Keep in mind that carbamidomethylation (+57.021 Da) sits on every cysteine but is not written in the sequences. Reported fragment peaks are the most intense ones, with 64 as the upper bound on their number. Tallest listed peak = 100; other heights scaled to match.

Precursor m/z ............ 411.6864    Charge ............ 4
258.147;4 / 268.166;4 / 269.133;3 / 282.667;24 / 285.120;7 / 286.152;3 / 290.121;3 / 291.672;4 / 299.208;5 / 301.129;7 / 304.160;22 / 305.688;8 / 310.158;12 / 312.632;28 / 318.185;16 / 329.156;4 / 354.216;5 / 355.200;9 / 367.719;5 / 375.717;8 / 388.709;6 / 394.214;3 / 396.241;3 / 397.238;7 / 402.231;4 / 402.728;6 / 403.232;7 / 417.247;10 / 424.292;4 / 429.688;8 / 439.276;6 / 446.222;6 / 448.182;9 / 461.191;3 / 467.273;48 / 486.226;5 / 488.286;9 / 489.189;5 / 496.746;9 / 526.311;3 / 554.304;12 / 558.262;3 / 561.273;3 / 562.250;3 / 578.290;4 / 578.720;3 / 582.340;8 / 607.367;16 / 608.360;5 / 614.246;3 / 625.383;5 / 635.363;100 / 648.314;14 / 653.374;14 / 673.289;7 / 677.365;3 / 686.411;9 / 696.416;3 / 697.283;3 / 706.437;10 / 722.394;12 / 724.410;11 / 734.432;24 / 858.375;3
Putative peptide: GDRCYTDKCAIER
Est. probability: 99%
Elemental formula: C65H106N22O24S2
Calculated monoisotopic mass: 1642.7192 Da
Precursor error: -1.6 ppm
Matched intensity: 15%
Bonds covered: 9 of 12
Protein: Small ribosomal subunit protein uS4A (rpsD1, Q1D749)
Measured neutral mass: 1642.716 Da
Marked peaks: y_2-H2O 286.152; y_2 304.160; b_3 329.156; y_6^2 388.709; y_3 417.247; y_7^2 446.222; a_4 461.191; y_4 488.286; b_4 489.189; y_8^2 496.746; b_10^2 614.246; y_5 648.314

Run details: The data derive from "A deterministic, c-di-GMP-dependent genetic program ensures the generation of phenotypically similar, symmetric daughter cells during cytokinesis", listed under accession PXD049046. The sample was obtained from Myxococcus xanthus. Conditions of this sample: material: cells; treatment: biotin 100 µM and cephalexin 35 µg/ml; time: 4 h; medium: 1% CTT liquid medium; extract: streptavidin enrichment of biotinylated proteins, on-bead tryptic digest. Digestion: trypsin. Acquired on Orbitrap Exploris 480 with HCD.